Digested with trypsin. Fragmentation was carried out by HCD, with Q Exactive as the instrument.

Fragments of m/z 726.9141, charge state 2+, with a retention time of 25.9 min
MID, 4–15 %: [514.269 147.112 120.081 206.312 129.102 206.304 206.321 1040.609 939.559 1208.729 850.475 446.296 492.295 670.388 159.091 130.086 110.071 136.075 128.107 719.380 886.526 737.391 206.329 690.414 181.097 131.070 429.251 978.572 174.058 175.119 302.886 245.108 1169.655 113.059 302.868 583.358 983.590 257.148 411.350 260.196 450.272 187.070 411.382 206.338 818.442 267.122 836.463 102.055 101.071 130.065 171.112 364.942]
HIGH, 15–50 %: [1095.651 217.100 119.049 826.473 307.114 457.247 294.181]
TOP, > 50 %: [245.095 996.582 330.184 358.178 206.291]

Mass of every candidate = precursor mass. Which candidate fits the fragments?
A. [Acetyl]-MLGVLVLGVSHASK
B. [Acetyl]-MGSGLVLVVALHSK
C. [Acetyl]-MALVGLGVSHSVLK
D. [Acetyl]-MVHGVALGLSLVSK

Option C, [Acetyl]-MALVGLGVSHSVLK.

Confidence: fairly confident, 90%
Annotation: 110.071 = immonium H, 129.102 = y1-H2O, 130.086 = y1-NH3, 147.112 = y1, 171.112 = int(GL), 174.058 = b1, 217.100 = a2, 245.095 = b2, 260.196 = y2, 330.184 = a3, 358.178 = b3, 429.251 = a4, 446.296 = y4, 457.247 = b4, 514.269 = b5, 583.358 = y5, 670.388 = y6, 826.473 = y8, 939.559 = y9, 978.572 = y10-H2O, 996.582 = y10, 1095.651 = y11, 1208.729 = y12